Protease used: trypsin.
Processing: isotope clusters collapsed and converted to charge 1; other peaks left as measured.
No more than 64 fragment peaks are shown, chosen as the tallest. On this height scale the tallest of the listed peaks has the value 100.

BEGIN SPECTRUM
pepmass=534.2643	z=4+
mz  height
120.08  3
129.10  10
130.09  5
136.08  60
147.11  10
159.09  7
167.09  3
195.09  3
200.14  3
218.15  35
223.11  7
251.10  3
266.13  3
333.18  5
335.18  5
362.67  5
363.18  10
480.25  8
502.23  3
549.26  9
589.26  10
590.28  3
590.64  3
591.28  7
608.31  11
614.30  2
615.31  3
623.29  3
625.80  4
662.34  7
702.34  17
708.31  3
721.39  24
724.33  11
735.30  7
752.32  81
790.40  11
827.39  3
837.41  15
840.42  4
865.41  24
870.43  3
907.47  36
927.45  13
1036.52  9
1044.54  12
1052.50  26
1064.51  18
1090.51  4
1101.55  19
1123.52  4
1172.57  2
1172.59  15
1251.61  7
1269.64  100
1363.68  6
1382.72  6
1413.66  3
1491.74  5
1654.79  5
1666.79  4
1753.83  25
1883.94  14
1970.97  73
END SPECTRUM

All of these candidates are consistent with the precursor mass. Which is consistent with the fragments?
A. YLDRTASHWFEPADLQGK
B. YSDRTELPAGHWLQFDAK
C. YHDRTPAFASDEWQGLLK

Answer: B
Matched ions (b and y): 2 for A, 22 for B and 2 for C.

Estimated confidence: almost certain
Matched peaks: [(120.08, "immonium F"), (129.10, "y1-H2O+"), (130.09, "y1-NH3+"), (136.08, "immonium Y"), (147.11, "y1+"), (159.09, "immonium W"), (167.09, "y3++"), (195.09, "int. GH"), (200.14, "y2-H2O+"), (218.15, "y2+"), (223.11, "a2+"), (251.10, "b2+"), (266.13, "int. AGH"), (333.18, "y3+"), (363.18, "int. PAGH"), (480.25, "y4+"), (502.23, "int. DRTE"), (549.26, "int. PAGHW"), (591.28, "y5-NH3+"), (608.31, "y5+"), (614.30, "b11++"), (662.34, "int. PAGHWL"), (721.39, "y6+"), (724.33, "a6+"), (735.30, "b6-NH3+"), (752.32, "b6+"), (837.41, "a7+"), (865.41, "b7+"), (907.47, "y7+"), (1044.54, "y8+"), (1090.51, "b10+"), (1101.55, "y9+"), (1172.59, "y10+"), (1269.64, "y11+"), (1382.72, "y12+"), (1413.66, "b12+"), (1654.79, "b14+"), (1883.94, "y16+"), (1970.97, "y17+")]